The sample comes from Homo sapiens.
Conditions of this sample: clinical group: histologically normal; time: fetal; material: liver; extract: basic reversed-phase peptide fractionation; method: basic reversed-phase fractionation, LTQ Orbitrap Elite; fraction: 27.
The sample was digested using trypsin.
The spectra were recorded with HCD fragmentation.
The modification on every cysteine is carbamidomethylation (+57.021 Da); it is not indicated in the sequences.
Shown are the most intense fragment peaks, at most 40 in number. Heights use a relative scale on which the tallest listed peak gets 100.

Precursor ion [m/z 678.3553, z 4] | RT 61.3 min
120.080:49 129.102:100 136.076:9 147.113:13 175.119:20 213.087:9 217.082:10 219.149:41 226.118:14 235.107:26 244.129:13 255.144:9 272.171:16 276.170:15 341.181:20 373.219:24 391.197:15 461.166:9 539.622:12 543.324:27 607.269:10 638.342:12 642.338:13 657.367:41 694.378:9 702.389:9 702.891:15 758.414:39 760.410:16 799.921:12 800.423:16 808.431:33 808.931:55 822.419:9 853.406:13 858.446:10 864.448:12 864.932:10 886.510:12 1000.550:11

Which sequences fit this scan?
VFKDFSELEPDKFQNKTNGITPR - 0.99

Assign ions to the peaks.
120.080 Imm-F, 175.119 y1, 213.087 internal PD, 217.082 internal SE, 219.149 a2, 235.107 internal FS, 244.129 internal KD, 255.144 y2-NH3, 272.171 y2, 276.170 internal FK, 341.181 internal PDK, 373.219 y3, 391.197 internal FKD, 543.324 y5, 638.342 y11^2+, 657.367 y6, 702.389 y12^2+, 702.891 y12^2+ iso1, 758.414 y7, 799.921 y14-NH3^2+, 800.423 y14-NH3^2+ iso1, 808.431 y14^2+, 808.931 y14^2+ iso1, 853.406 b7, 886.510 y8, 1000.550 y9

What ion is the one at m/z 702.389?
The ion y12^2+ accounts for m/z 702.389: the last 12 residues (KFQNKTNGITPR), charge 2+.

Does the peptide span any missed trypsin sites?
The count is 3, after K3, K12 and K16.

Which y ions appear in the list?
y1, y2, y3, y5, y6, y7, y8, y9, y11, y12 and y14.